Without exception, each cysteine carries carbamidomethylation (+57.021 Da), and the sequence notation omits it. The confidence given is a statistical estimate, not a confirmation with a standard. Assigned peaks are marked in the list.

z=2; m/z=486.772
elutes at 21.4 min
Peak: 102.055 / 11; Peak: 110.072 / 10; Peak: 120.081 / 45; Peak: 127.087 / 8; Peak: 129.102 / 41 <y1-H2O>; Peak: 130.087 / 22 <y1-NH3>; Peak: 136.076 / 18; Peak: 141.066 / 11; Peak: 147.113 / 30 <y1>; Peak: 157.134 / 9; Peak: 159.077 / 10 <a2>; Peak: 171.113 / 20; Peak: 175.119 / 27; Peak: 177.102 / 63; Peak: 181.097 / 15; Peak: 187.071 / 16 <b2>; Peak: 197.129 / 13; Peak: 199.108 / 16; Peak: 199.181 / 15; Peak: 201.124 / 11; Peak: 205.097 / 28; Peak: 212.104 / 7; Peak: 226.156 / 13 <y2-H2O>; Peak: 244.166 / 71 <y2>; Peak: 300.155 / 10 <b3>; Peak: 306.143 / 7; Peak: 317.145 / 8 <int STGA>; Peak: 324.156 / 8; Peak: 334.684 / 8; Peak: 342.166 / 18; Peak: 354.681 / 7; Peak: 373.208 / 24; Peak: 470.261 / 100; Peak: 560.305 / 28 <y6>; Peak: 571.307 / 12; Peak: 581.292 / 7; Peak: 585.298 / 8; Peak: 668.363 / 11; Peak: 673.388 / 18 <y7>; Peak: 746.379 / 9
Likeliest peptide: ADIISTGAPK [confident, 99%]
Mods: none; Calculated mass: 971.5288 Da; Share of listed intensity explained: 33%; Protein match: Uncharacterized protein (PHATRDRAFT_31367, B7GEN5); Species: Phaeodactylum tricornutum; Observed mass: 971.529 Da
Probable co-eluting peptide: GFTPTPPEK (2+), giving 205.097 b2, 306.143 b3, 373.208 y3, 470.261 y4, 571.307 y5, 668.363 y6

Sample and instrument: The origin of the sample is Phaeodactylum tricornutum. Sample conditions: strain: Pt1 CCMP2561; material: cells; time: 7 days. Proteins were cut into peptides with trypsin. Instrument: Q Exactive HF, HCD.